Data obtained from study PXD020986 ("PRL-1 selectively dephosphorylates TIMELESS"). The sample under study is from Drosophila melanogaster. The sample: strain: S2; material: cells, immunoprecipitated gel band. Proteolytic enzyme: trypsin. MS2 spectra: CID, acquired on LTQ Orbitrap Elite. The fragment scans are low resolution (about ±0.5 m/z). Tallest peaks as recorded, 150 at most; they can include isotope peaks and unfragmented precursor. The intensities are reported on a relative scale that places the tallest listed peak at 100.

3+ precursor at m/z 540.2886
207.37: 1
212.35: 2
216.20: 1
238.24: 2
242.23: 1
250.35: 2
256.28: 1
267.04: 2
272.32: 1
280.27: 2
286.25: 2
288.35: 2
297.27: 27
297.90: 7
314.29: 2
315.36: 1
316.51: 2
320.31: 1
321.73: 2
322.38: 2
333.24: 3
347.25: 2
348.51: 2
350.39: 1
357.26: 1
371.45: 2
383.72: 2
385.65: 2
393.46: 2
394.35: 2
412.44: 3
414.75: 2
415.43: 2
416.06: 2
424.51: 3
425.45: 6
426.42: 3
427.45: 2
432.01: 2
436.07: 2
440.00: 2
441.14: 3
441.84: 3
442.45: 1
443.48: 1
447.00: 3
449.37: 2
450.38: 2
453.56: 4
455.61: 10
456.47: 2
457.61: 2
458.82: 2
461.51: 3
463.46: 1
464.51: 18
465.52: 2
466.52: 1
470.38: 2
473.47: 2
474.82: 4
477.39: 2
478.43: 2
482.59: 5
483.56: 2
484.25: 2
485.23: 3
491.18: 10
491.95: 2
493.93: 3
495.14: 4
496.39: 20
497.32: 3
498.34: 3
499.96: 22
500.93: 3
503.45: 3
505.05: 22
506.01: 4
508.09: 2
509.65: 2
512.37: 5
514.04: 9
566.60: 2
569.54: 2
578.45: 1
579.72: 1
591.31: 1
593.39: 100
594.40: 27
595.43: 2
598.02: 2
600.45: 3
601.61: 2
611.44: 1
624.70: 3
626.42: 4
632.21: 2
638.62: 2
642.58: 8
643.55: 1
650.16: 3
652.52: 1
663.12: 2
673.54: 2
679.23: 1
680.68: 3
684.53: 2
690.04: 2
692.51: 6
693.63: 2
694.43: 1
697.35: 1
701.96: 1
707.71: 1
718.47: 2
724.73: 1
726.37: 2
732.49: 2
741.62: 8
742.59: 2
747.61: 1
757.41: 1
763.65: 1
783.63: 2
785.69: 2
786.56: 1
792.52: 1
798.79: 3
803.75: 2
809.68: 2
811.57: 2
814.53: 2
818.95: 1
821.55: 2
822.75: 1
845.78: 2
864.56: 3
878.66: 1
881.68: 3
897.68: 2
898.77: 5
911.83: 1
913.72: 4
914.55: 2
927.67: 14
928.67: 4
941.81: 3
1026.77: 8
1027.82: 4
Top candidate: IKGQSQVGEVPASYR (confidence 0.99)
PTMs: none | Share of listed intensity explained: 49% | Cleavages seen: 6 of 14 | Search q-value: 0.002 | Protein: Something that sticks like glue, isoform A (snama, Q9XZ21) | Measured neutral mass: 1617.844 Da
Fragment matches:
297.27  y5^2+
425.45  y3
455.61  b9-18^2+
464.51  b9^2+
496.39  y4
497.32  y4 isotope
505.05  b10-18^2+
514.04  b10^2+
593.39  y5
594.40  y5 isotope
642.58  b6
643.55  b6 isotope
692.51  y6
693.63  y6 isotope
741.62  b7
742.59  b7 isotope
927.67  b9
928.67  b9 isotope
1026.77  b10
1027.82  b10 isotope